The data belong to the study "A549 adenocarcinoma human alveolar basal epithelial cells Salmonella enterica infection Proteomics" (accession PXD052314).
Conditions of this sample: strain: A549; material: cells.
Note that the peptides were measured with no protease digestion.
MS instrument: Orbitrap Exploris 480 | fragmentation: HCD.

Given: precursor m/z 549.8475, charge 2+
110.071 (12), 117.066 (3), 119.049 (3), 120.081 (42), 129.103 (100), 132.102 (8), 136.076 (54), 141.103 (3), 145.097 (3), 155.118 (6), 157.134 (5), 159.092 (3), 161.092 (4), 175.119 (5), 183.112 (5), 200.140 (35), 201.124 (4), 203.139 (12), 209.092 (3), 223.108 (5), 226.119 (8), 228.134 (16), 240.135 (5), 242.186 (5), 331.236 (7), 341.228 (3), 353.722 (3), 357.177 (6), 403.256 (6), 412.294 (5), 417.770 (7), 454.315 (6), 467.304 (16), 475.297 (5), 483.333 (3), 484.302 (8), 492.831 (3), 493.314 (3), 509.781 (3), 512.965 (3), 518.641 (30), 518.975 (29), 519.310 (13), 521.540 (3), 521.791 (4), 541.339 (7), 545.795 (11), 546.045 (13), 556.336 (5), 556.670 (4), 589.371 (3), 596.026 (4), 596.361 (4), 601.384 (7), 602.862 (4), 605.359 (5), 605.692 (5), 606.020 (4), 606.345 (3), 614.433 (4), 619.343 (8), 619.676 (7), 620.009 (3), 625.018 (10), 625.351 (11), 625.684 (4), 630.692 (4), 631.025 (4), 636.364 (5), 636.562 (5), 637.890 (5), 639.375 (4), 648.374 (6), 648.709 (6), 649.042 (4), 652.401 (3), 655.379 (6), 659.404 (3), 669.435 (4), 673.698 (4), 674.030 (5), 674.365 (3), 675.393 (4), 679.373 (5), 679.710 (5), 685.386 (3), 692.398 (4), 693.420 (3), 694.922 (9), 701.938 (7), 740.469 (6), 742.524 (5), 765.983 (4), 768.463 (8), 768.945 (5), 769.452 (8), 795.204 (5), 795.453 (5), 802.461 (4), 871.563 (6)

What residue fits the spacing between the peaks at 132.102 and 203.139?
Measured gap 71.037 versus residue mass 71.037: a match to alanine (A).

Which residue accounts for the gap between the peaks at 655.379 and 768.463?
The two peaks differ by 113.084; this matches leucine or isoleucine (L/I), residue mass 113.084.

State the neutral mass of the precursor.
1097.680 Da, where the mass equals 2 times (m/z − 1.00728).

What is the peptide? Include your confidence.
NLEKGLLKAL - 99%

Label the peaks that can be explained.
{"y1": 132.10, "y2": 203.14, "y3": 331.24, "y7": 742.52, "y8": 871.56, "y9²⁺": 492.83, "b2": 228.13, "b3": 357.18, "b6": 655.38, "b7": 768.46, "b9²⁺": 484.30, "b9-H2O²⁺": 475.30, "a2": 200.14, "a7": 740.47, "prec-NH3²⁺": 541.34}

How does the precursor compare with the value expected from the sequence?
Taking 549.8477 as the calculated m/z, the error equals -0.4 ppm.

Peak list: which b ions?
b2, b3, b6, b7 and b9.

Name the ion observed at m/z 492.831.
The ion y9²⁺ accounts for m/z 492.831: the last 9 residues (LEKGLLKAL), charge 2+.